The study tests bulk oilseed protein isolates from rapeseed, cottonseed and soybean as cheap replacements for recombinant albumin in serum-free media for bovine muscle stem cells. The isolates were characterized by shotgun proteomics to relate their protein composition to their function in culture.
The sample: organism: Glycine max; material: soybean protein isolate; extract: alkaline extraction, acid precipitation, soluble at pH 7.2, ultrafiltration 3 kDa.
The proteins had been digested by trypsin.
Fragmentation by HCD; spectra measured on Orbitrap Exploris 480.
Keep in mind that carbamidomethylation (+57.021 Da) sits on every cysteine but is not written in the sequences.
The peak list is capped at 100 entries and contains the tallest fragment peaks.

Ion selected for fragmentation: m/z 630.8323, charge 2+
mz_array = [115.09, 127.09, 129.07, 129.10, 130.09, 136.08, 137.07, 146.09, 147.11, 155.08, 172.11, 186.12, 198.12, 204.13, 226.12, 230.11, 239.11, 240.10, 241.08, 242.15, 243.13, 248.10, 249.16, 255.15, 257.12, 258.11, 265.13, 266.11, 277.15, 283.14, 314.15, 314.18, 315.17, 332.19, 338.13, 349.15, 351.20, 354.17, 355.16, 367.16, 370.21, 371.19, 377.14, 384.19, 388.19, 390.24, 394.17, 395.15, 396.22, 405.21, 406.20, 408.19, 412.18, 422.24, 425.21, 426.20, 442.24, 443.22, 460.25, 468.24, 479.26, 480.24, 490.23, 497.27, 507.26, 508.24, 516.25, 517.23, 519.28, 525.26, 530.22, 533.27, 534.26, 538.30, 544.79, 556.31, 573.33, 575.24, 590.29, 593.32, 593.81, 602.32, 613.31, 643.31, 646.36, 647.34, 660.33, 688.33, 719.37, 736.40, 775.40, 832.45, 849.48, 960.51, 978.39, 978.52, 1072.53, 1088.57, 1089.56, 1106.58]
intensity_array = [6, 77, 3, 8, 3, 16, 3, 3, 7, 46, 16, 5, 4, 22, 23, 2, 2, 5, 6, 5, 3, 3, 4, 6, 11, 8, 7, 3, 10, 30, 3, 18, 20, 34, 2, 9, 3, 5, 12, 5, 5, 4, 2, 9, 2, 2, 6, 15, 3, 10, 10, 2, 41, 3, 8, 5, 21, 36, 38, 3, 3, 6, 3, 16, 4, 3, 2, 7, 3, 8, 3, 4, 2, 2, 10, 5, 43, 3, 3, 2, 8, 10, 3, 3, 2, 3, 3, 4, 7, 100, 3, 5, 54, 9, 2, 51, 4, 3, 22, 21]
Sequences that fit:
* GPQEIYIQQGK (very high)
Modified residues: none | Chemical formula: C56H89N15O18 | Theoretical neutral mass: 1259.6510 Da | Explained intensity: 88% | From protein: Glycinin G1 (GY1, P04776) | Protein positions: 87-97 | Observed mass: 1259.650 Da | Termini: one end was not made by the enzyme
Assignments: 147.11: y1+, 204.13: y2+, 332.19: y3+, 460.25: y4+, 573.33: y5+, 736.40: y6+, 849.48: y7+, 978.52: y8+, 1106.58: y9+, 602.32: y10++, 155.08: b2+, 283.14: b3+, 412.18: b4+, 525.26: b5+, 688.33: b6+, 129.10: y1-H2O+, 130.09: y1-NH3+, 186.12: y2-H2O+, 314.18: y3-H2O+, 315.17: y3-NH3+, 442.24: y4-H2O+, 443.22: y4-NH3+, 556.31: y5-NH3+, 719.37: y6-NH3+, 832.45: y7-NH3+, 960.51: y8-H2O+, 1088.57: y9-H2O+, 1089.56: y9-NH3+, 544.79: y9-H2O++, 593.32: y10-H2O++, 593.81: y10-NH3++, 137.07: b2-H2O+, 265.13: b3-H2O+, 266.11: b3-NH3+, 394.17: b4-H2O+, 395.15: b4-NH3+, 507.26: b5-H2O+, 508.24: b5-NH3+, 127.09: a2+, 255.15: a3+, 384.19: a4+, 497.27: a5+, 660.33: a6+, 198.12: int PQ-CO, 226.12: int PQ, 230.11: int QE-CO, 240.10: int QE-H2O, 242.15: int IQ, 243.13: int EI, 249.16: int IY-CO, 257.12: int QQ, 258.11: int QE, 277.15: int IY, 314.15: int QQG, 355.16: int PQE, 370.21: int IQQ, 371.19: int QEI, 388.19: int EIY-H2O, 390.24: int IYI, 405.21: int YIQ, 406.20: int EIY, 468.24: int PQEI, 519.28: int EIYI, 533.27: int YIQQ, 534.26: int QEIY, 136.08: imm. Y